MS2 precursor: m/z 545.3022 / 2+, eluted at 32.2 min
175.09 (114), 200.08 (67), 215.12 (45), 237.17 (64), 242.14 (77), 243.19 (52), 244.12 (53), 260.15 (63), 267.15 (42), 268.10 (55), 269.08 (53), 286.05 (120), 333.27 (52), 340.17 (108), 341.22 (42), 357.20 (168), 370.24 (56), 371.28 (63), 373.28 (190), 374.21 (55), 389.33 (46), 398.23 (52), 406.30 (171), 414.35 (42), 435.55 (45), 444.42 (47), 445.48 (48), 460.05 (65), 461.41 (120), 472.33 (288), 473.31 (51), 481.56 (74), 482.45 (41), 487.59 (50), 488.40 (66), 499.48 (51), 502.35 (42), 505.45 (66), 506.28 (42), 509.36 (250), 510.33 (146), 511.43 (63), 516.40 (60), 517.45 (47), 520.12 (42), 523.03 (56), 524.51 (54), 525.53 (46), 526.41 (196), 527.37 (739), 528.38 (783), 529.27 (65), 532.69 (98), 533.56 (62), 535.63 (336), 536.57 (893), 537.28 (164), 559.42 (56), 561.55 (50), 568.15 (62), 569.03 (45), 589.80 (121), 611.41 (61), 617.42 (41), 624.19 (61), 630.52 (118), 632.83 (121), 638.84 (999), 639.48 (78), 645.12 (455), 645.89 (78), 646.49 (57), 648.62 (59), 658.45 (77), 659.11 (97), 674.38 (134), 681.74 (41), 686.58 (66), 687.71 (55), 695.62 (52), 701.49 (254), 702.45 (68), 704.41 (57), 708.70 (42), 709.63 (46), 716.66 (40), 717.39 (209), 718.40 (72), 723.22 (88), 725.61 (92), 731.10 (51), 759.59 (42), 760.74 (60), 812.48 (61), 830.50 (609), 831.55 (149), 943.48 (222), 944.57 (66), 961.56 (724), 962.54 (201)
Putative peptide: KMEAAADLLK (confident, 99%)
Modifications: none
Matched intensity: 32%
Cleavages seen: 8 of 9
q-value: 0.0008
Residues whose order the peaks leave open: none
Labelled peaks: b3-H2O (371.28) | y3 (373.28) | y3 M+1 (374.21) | b9++ or y9-H2O++ (472.33) | y4 (488.40) | p-H2O++ (536.57) | y5 (559.42) | y6 (630.52) | y7 (701.49) | y7 M+1 (702.45) | b7 (717.39) | b7 M+1 (718.40) | y8 (830.50) | y8 M+1 (831.55) | b9 (943.48) | y9 (961.56) | y9 M+1 (962.54)

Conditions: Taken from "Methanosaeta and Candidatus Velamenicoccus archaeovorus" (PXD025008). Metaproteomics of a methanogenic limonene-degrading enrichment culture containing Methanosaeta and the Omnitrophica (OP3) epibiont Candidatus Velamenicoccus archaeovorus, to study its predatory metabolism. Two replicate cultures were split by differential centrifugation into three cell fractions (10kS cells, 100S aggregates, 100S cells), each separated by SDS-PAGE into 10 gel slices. Recorded for this sample: run type: fraction series; organism: Methanosaeta and Candidatus Velamenicoccus archaeovorus (enrichment culture); material: cells; medium: methanogenic medium with limonene as carbon source; extract: 10 000 S pellet (10kS cells); fraction: gel slice 04. Proteolytic enzyme: trypsin. For these measurements the instrument was LTQ Orbitrap Velos and fragmentation was done by CID. Low-resolution MS/MS; allow 0.5 m/z on fragment masses.